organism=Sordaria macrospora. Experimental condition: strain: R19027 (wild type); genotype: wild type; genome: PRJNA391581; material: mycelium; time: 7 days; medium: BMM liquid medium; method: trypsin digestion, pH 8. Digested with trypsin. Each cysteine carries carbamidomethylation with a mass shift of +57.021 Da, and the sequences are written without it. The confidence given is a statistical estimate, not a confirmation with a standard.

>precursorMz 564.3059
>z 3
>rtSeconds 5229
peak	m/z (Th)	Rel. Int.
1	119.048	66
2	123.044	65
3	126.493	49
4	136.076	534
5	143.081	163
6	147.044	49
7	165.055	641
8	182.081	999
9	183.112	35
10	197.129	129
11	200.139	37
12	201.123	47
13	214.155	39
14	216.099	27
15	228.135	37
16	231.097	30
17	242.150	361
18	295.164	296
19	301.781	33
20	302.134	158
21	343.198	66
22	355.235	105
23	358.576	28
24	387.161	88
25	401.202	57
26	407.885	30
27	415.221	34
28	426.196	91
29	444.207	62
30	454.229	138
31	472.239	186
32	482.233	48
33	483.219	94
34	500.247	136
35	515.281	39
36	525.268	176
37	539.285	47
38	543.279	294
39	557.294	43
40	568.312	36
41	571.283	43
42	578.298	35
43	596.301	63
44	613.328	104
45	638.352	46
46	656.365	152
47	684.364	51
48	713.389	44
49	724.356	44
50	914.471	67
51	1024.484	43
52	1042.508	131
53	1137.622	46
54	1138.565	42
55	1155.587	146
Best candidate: AAVTEAIGSQNLLQIY (0.99)
Mods: none
Elemental formula: C75H123N19O25
Mass error: +1.3 ppm
Cleavages seen: 11 of 15
Organism: Sordaria macrospora
Termini: one end was not made by the enzyme
Explained peaks: 136.076: imm Y, 143.081: b2, 182.081: y1, 183.112: int(VT-H2O), 200.139: int(NL-CO), 201.123: int(VT), 214.155: a3, 216.099: int(SQ), 228.135: int(NL), 231.097: int(TE), 242.150: b3, 295.164: y2, 302.134: int(TEA), 343.198: b4, 355.235: int(LLQ), 387.161: int(GSQN), 401.202: int(AVTE), 415.221: int(TEAI), 454.229: b5-H2O, 472.239: b5, 515.281: a6, 525.268: b6-H2O, 543.279: b6, 638.352: b7-H2O, 656.365: b7, 713.389: b8, 1042.508: b11, 1138.565: b12-NH3, 1155.587: b12